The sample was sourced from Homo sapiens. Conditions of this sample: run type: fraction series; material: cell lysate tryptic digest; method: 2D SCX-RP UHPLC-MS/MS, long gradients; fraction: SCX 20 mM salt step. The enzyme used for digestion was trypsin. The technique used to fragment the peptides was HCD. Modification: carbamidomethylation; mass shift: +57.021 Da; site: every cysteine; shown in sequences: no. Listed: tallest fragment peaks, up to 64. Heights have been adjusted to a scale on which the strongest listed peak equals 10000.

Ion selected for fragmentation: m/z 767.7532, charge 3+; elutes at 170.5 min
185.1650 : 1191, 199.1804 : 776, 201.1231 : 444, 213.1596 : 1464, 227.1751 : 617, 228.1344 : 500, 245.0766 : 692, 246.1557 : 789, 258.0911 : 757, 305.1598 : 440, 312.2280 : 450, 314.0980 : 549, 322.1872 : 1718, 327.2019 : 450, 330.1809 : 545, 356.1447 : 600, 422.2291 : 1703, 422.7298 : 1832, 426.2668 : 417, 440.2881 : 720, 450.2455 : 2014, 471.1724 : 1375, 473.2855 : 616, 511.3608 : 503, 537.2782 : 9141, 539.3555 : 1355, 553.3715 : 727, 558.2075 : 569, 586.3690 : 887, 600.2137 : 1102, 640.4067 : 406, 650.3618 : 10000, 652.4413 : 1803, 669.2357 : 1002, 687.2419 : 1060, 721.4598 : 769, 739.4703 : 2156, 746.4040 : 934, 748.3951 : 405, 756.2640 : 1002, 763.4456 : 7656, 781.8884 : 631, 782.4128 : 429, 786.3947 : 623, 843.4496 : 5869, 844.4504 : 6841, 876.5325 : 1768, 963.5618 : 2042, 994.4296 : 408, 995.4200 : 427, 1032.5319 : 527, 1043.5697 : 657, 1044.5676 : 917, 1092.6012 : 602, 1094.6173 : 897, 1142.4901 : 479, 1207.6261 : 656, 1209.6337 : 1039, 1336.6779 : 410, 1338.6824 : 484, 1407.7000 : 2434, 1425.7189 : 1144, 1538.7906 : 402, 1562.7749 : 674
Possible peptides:
#1 LVVGGLLSPEEDQ[+0.9840]SLLLSQFR, 99%
Elemental formula: C103H169N25O34 | Theoretical neutral mass: 2300.2264 Da | Mass error: +4.9 ppm | Matched intensity: 67% | Bonds covered: 16 of 20 | Source protein: Nucleolar complex protein 4 homolog (NOC4L, Q9BVI4) | Residues the ladder does not order: L1-V2, P9-E10, F20-R21
Peak labels:
a2	185.1650
internal-LL-28	199.1804
internal-LS	201.1231
b2	213.1596
internal-LL	227.1751
internal-GGL	228.1344
internal-ED	245.0766
y2-17	305.1598
b3	312.2280
y2	322.1872
internal-VGGL	327.2019
internal-PEE	356.1447
b5	426.2668
y3	450.2455
internal-PEED	471.1724
a6	511.3608
y4	537.2782
b6	539.3555
internal-PEEDQ[+0.9840]	600.2137
y5	650.3618
b7	652.4413
internal-PEEDQ[+0.9840]S	687.2419
b8-18	721.4598
b8	739.4703
y6	763.4456
y13(2+)	781.8884
y7	876.5325
y8	963.5618
y9	1092.6012
b11	1094.6173
y10	1207.6261
b12	1209.6337
y11	1336.6779
b13	1338.6824
b14-18	1407.7000
b14	1425.7189
b15	1538.7906
y13	1562.7749